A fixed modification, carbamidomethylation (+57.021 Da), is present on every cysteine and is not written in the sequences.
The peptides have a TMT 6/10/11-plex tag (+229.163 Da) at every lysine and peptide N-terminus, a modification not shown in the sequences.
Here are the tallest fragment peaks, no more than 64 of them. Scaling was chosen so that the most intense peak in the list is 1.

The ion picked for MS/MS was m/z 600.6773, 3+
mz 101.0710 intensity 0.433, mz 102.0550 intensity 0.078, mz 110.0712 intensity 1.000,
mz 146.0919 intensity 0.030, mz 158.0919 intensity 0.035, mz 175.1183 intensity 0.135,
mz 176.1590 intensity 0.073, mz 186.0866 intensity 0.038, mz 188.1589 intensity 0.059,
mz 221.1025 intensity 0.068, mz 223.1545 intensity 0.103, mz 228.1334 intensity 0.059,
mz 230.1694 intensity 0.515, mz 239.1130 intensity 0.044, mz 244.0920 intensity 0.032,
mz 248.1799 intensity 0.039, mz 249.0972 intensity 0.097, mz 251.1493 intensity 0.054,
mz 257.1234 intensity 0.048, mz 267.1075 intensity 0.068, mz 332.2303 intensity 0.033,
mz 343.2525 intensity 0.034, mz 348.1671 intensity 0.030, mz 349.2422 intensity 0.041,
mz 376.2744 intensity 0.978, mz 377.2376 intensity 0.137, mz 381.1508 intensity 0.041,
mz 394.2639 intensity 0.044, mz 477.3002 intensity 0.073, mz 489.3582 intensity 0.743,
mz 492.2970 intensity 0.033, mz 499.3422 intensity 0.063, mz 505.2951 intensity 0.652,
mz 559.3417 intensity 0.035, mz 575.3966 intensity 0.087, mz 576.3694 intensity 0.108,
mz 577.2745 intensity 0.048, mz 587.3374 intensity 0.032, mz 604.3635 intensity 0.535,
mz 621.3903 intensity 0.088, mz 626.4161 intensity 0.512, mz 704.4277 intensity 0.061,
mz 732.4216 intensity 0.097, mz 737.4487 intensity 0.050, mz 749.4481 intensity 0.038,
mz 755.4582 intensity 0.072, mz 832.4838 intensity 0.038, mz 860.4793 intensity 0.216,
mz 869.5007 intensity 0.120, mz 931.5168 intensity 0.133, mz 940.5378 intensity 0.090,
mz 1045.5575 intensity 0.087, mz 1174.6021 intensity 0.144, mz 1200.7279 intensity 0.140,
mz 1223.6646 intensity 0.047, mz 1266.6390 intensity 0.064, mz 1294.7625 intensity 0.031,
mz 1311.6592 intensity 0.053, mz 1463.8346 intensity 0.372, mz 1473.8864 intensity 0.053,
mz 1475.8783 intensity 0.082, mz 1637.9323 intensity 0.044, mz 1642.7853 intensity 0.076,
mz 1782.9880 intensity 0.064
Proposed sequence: FQVQQANEHIK [secure]
Mods: only the fixed ones
Calculated monoisotopic mass: 1799.0096 Da
Error: +0.3 ppm
Explained intensity: 80%
Bonds covered: 10 of 10
Protein match: Dynactin subunit 1 (NEMVEDRAFT_v1g81224, A7RGS4)
Location: 501-511
Protein's organism: Nematostella vectensis
Neutral mass: 1799.010 Da
Interpreted peaks: H immonium (110.0712); y1 (376.2744); y2 (489.3582); b2 (505.2951); b3 (604.3635); whole tag (230.1694); y3 (626.4161); Q immonium (101.0710); b5 (860.4793); b8 (1174.6021); b1 (377.2376); b6 (931.5168); y5 (869.5007); a3 (576.3694); int HI-CO (223.1545); b4 (732.4216); int EH-H2O (249.0972); y6 (940.5378); b7 (1045.5575); E immonium (102.0550); a2 (477.3002); y4 (755.4582); int EH (267.1075); a4 (704.4277); int QV (228.1334); int HI (251.1493); b9 (1311.6592); y4-H2O (737.4487); int QQ (257.1234); int EH-CO (239.1130); a1 (349.2422); int NEH (381.1508); a5 (832.4838); int AN (186.0866); int AN-CO (158.0919); b3-NH3 (587.3374); int NE (244.0920)

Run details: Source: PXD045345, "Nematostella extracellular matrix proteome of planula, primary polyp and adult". The sample was taken from Nematostella vectensis. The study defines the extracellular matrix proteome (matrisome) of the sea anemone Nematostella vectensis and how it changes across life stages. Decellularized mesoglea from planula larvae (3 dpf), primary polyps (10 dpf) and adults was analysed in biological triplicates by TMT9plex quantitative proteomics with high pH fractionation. Experimental condition: material: decellularized mesoglea (extracellular matrix). Proteolytic enzyme: trypsin. Note that the instrument was Q Exactive.